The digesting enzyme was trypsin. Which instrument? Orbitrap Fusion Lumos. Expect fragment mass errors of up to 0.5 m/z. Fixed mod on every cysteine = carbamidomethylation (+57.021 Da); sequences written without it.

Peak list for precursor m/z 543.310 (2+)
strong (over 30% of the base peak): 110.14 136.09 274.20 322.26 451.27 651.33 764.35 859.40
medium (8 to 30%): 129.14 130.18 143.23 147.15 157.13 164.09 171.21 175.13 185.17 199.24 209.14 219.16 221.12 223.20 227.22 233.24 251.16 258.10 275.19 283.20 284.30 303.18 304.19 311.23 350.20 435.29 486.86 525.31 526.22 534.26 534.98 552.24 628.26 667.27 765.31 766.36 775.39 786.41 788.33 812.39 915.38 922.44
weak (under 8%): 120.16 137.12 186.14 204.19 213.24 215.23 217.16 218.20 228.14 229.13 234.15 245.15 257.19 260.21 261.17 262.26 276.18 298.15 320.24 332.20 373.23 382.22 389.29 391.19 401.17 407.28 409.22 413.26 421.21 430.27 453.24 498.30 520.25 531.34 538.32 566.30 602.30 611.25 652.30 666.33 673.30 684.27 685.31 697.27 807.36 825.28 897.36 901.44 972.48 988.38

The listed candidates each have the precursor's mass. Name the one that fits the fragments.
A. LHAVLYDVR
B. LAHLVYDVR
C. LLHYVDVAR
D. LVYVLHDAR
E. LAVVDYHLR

Option B: LAHLVYDVR.

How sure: near certain
Ion assignments: 175.13 -> y1+ +R; 274.20 -> y2+ +V; 389.29 -> y3+ +D; 552.24 -> y4+ +Y; 651.33 -> y5+ +V; 764.35 -> y6+ +L; 901.44 -> y7+ +H; 451.27 -> y7++; 972.48 -> y8+ +A; 486.86 -> y8++; 185.17 -> b2+ +LA; 322.26 -> b3+ +H; 435.29 -> b4+ +L; 812.39 -> b7+ +VYD; 257.19 -> y2-NH3+; 304.19 -> b3-H2O+; 157.13 -> a2+ or y1-H2O+; 110.14 -> Imm-H; 136.09 -> Imm-Y; 652.30 -> y5+ M+1; 765.31 -> y6+ M+1